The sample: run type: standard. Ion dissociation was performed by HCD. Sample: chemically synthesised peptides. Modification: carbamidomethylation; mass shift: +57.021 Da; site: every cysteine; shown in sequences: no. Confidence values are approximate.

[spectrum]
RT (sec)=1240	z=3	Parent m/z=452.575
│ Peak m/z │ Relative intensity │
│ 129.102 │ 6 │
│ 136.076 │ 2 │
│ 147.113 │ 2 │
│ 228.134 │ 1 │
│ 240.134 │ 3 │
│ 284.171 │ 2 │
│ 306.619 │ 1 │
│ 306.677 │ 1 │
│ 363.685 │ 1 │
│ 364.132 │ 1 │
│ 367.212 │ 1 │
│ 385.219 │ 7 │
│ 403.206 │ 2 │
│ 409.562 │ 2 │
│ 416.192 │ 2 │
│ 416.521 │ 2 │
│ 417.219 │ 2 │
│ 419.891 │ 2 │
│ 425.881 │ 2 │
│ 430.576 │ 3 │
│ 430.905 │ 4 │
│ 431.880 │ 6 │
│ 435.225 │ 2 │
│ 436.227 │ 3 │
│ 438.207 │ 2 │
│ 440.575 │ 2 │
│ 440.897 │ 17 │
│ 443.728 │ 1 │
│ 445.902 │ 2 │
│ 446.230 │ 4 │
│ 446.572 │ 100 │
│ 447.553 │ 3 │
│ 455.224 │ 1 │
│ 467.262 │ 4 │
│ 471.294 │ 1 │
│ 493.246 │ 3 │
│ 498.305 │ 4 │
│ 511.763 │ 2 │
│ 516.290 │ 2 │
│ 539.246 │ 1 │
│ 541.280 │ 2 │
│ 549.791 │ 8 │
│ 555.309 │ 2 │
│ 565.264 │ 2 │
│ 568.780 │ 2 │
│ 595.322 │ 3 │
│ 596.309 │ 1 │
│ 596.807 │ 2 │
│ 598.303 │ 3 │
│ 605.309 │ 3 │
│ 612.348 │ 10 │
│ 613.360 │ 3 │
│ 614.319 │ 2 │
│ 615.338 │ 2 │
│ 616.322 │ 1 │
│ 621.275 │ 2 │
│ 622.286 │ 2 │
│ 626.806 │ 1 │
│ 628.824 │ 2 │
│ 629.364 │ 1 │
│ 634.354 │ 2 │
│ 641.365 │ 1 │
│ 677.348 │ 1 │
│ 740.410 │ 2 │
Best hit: EKLNMQNITHK
Reliability: 0.99
Modifications: none; Elemental formula: C57H98N18O18S; Theoretical neutral mass: 1354.7027 Da; Intensity explained: 65%; Bonds covered: 10 of 10; Measured neutral mass: 1354.703 Da; Residues whose order the peaks leave open: none
Explained peaks: prec-H2O(3+) at 446.572, y5 at 612.348, y9(2+) at 549.791, y3 at 385.219, y1-H2O at 129.102, b4-H2O at 467.262, y4 at 498.305, b2-H2O at 240.134, b10(2+) at 605.309, b5-H2O at 598.303, y5-NH3 at 595.322, y8(2+) at 493.246, y7(2+) at 436.227, y10(3+) at 409.562, y9-NH3(2+) at 541.280, y6 at 740.410, y1 at 147.113, b10-H2O(2+) iso1 at 596.807, y2 at 284.171, b10-H2O(2+) at 596.309, b6-H2O(2+) at 363.685, int LN at 228.134, b5 at 616.322, y5(2+) at 306.677, y3-H2O at 367.212